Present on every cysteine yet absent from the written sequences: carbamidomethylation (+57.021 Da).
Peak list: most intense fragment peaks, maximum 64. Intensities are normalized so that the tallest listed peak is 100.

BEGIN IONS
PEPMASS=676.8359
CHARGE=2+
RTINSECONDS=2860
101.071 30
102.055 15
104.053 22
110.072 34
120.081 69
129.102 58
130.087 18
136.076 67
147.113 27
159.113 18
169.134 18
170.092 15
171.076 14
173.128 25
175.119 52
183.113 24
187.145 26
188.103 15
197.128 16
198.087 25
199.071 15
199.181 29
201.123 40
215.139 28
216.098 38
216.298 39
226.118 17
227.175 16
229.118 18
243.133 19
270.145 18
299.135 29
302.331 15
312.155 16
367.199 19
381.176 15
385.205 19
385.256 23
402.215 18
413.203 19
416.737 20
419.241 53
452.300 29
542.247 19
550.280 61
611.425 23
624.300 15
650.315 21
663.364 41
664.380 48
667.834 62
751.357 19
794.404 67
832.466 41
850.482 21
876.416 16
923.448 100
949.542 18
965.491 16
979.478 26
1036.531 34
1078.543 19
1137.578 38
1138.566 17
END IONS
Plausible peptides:
1. QSTIEMIMPFR, probability 99%
Explained intensity: 49%
Backbone bonds with an ion: 8 of 10
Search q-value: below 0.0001
Source protein: Uridine kinase (QR46_2673, A0A132NTD2)
Protein positions: 525-535
Precursor neutral mass: 1351.657 Da
Marked peaks: 175.119 y1; 419.241 y3; 550.280 y4; 663.364 y5; 794.404 y6; 923.448 y7; 1036.531 y8; 1137.578 y9; 216.098 b2; 402.215 y3-NH3; 198.087 b2-H2O; 199.071 b2-NH3; 299.135 b3-H2O; 413.203 b4-NH3; 542.247 b5-NH3; 101.071 a1; 188.103 a2; 667.834 precursor-H2O++; 187.145 internal-TI-CO; 197.128 internal-TI-H2O; 215.139 internal-TI; 243.133 internal-IE; 102.055 imm E; 104.053 imm M; 120.081 imm F

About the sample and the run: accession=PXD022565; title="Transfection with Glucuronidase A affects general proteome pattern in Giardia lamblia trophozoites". The biological source of the sample is Giardia duodenalis assemblage B. Recorded for this sample: strain: WBC6; material: trophozoites; genotype: wild type (untransfected); medium: modified TYI-S-33. Peptides were produced with trypsin as the protease. Tandem mass spectra were obtained on Q Exactive HF by means of HCD fragmentation.